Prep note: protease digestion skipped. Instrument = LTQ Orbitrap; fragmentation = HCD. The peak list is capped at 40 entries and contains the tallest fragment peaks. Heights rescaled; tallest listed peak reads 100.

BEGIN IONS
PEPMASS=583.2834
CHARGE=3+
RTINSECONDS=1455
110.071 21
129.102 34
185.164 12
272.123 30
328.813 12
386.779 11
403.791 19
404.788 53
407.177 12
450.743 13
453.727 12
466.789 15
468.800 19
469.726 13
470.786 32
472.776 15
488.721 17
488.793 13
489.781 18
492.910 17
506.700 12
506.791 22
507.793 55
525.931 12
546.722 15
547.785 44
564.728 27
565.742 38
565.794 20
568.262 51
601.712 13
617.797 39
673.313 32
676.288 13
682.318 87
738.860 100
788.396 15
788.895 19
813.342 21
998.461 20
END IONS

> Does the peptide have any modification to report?
No, nothing to report.

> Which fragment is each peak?
676.288 y5
813.342 y6
407.177 y6 2+
998.461 y8
568.262 y9 2+
617.797 y10 2+
682.318 y11 2+
738.860 y12 2+
492.910 y12 3+
788.396 y13 2+
525.931 y13 3+
272.123 b3
673.313 y11-H2O 2+
110.071 H immonium
788.895 y13 2+ M+1

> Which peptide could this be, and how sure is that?
1) GDVIEVHGKHEERQD (0.99)